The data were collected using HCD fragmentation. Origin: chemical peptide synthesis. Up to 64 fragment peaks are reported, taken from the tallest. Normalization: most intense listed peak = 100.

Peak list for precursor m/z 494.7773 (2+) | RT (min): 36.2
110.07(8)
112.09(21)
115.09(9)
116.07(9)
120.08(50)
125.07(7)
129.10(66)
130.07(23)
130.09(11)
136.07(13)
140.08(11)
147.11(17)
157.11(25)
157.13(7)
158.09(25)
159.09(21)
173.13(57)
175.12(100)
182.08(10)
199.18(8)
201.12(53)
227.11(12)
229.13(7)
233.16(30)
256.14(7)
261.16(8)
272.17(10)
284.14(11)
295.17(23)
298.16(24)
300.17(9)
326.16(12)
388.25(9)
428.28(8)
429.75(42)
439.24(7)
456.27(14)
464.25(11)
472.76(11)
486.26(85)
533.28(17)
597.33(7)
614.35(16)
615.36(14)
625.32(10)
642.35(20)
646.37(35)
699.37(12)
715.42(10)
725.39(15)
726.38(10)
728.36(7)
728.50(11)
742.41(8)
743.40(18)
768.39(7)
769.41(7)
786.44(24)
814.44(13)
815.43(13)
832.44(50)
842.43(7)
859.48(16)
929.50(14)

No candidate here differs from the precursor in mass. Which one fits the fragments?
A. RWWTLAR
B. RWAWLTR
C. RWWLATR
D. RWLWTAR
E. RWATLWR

D, namely RWLWTAR.

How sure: high, 99%
Ions assigned: 175.12 (y1 +R) | 533.28 (y4 +WTA) | 646.37 (y5 +L) | 832.44 (y6 +W) | 456.27 (b3 +RWL) | 642.35 (b4 +W) | 743.40 (b5 +T) | 814.44 (b6 +A) | 157.11 (y1-H2O) | 158.09 (y1-NH3) | 229.13 (y2-NH3) | 815.43 (y6-NH3) | 326.16 (b2-NH3) | 439.24 (b3-NH3) | 625.32 (b4-NH3) | 725.39 (b5-H2O) | 726.38 (b5-NH3) | 428.28 (a3) | 614.35 (a4) | 786.44 (a6) | 486.26 (precursor-NH3^2) | 112.09 (immonium R-NH3) | 159.09 (immonium W)